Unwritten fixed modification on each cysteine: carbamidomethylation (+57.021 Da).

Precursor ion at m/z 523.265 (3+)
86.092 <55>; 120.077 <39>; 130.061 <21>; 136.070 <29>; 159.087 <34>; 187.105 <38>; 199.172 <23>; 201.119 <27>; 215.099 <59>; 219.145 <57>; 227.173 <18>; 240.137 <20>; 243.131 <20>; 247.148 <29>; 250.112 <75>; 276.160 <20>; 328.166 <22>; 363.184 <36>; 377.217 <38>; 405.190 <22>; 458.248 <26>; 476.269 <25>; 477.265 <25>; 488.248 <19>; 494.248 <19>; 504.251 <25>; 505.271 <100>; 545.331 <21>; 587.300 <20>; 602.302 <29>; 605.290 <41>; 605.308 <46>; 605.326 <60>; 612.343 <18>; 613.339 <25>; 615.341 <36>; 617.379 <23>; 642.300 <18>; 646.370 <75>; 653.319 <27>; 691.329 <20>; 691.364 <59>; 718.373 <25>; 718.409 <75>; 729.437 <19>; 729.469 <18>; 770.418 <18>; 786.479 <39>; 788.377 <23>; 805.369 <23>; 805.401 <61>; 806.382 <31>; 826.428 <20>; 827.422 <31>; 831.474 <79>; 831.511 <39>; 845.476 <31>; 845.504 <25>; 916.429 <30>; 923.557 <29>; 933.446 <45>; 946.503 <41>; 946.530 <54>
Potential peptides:
1. VFSSTLQNWQTTR: 99%
Modifications: none; Formula: C69H106N20O22; Backbone bonds with an ion: 6 of 12; Protein: Exportin-T (XPOT, O43592); Protein positions: 430-442
Marked peaks:
505.271 → y4
805.401 → y6
691.364 → y5
219.145 → a2
933.446 → y7
377.217 → y3
916.429 → y7-NH3
247.148 → b2
504.251 → b5-H2O
788.377 → y6-NH3
488.248 → y4-NH3

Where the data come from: Origin (species): Homo sapiens. The sample: strain: 201B7 induced pluripotent stem cell line (passage 32); material: cell lysate tryptic digest. Proteins were proteolysed with trypsin. Measured on TripleTOF 5600.